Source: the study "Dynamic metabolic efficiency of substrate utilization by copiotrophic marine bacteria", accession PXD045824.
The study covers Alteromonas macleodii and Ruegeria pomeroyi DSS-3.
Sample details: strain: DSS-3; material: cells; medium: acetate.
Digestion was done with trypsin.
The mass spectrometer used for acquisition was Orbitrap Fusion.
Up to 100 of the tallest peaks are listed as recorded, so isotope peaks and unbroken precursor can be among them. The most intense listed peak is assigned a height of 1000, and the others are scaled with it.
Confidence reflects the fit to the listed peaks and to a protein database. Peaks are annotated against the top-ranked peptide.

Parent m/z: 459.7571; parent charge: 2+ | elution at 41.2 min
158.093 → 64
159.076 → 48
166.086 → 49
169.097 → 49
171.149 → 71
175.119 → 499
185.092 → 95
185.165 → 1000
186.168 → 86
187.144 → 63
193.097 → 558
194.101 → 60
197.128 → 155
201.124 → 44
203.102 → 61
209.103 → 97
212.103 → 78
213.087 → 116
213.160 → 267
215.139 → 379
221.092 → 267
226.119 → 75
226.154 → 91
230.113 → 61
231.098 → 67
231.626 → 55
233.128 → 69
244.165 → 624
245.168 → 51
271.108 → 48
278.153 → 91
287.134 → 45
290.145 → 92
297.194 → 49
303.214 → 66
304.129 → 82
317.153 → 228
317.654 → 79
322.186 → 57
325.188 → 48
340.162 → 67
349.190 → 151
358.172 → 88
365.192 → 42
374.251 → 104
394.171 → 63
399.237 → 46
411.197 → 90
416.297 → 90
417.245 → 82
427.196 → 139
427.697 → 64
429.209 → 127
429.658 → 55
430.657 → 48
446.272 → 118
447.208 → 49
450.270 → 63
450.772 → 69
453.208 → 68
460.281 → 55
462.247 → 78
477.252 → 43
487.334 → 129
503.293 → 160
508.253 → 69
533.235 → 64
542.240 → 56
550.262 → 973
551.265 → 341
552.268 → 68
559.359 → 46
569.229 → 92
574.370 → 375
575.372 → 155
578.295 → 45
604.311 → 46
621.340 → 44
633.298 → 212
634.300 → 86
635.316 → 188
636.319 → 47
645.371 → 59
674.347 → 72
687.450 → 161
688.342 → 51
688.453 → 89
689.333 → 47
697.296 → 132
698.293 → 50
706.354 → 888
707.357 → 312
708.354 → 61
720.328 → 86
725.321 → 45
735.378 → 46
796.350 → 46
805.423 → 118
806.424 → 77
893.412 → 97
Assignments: a2 at 185.165, a2 M+1 at 186.168, int(AGT-H2O) at 212.103, b2 at 213.160, int(AGT) at 230.113, y2 at 278.153, int(GTQ) at 287.134, y3 at 349.190, int(AGTQ) at 358.172, y4 at 477.252, y5 at 578.295, y6 at 635.316, y6 M+1 at 636.319, y7-H2O at 688.342, y7-NH3 at 689.333, y7 at 706.354, y7 M+1 at 707.357, y7 M+2 at 708.354, y8 at 805.423, y8 M+1 at 806.424
Putative IDs:
* LVAGTQAMK | 99%
Formula: C39H71N11O12S
Calculated monoisotopic mass: 917.5004 Da
Bond coverage: 7 of 8
Protein match: Aldehyde dehydrogenase family protein (SPO3191, Q5LNL2)
Location: 302-310
Species: Ruegeria pomeroyi
Looks chimeric with: LAHADLNAAEAKR, charge 3, m/z 460.58; its peaks: y1 at 175.119, y2 at 303.214, b3 at 322.186, y3 at 374.251, y4 at 503.293, b5 at 508.253, y6 at 645.371, b7 at 735.378